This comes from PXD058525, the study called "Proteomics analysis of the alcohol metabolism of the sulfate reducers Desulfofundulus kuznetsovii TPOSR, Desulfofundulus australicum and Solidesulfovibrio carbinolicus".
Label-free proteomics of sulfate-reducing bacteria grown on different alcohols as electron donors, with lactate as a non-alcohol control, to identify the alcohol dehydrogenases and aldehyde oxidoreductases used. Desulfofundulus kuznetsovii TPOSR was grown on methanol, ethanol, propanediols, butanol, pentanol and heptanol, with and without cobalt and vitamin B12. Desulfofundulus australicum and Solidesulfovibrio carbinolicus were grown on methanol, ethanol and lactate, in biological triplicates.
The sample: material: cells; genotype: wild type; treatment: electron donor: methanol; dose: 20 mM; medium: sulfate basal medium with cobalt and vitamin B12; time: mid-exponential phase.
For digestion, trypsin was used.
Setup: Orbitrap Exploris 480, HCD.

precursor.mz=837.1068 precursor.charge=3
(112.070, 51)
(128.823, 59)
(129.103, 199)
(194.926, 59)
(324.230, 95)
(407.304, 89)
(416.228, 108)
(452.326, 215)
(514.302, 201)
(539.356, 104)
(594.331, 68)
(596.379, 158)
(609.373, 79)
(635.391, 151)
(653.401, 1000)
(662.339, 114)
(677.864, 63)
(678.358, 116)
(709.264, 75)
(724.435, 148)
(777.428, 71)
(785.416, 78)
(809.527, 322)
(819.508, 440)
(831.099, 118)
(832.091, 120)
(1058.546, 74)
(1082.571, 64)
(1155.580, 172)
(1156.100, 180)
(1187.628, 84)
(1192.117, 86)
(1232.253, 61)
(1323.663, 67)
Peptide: KAFGASRPAGDKPANTYVYVGPSR
How sure: highly likely, 90%
Lower-ranked matches: none found
Chemical formula: C112H173N33O33
Mass error: +4.5 ppm
Backbone bonds with an ion: 7 of 23
Protein match: Molybdopterin oxidoreductase (C3Y92_08225, A0A4P6HJE4)
Measured neutral mass: 2508.299 Da
Residues the ladder does not order: K1-D11, P13-A14, N15-T16, Y19-V20, G21-R24
What each peak is: 416.228 = y(4)+, 662.339 = y(12)++, 677.864 = b(14)++, 678.358 = y(6)+, 777.428 = y(7)+, 785.416 = b(16)++, 831.099 = prec-H2O+++, 1058.546 = b(11)+, 1155.580 = y(10)+, 1323.663 = y(12)+